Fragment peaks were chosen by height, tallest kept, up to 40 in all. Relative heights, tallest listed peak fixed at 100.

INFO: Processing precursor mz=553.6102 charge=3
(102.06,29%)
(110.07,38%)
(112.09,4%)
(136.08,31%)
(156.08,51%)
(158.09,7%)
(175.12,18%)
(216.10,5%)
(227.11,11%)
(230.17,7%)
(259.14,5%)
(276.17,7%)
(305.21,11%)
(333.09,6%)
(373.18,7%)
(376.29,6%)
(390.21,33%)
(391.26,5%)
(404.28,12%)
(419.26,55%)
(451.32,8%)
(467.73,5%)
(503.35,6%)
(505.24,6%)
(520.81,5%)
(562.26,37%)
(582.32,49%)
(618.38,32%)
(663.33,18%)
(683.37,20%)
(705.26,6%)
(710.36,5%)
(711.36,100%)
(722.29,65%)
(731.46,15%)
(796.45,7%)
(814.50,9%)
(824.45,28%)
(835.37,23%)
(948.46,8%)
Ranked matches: {"[+304.2071]-NYELLC[+57.0215]GDNTR": 0.99}
PTMs: a TMTpro tag on the N-terminus and carbamidomethylation on C6
Chemical formula: C63[13C]7H112N18[15N]2O24S
Matched intensity: 71%
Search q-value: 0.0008
Species: Bos taurus
Peak labels:
102.06,immonium E
112.09,immonium R-NH3
136.08,immonium Y
158.09,y1-NH3
175.12,y1
216.10,int NT
259.14,y2-NH3
276.17,y2
305.21,intact tag
333.09,int C[+57.0215]GD
373.18,y3-NH3
390.21,y3
391.26,a1
419.26,b1
505.24,y4
562.26,y5
582.32,b2
683.37,a3
705.26,y6-NH3
711.36,b3
722.29,y6
796.45,a4
824.45,b4
835.37,y7
948.46,y8

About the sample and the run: Sample from Homo sapiens. Conditions of this sample: strain: PC3; fraction: 7. Cleaved with trypsin. Acquisition details: instrument Q Exactive, fragmentation HCD.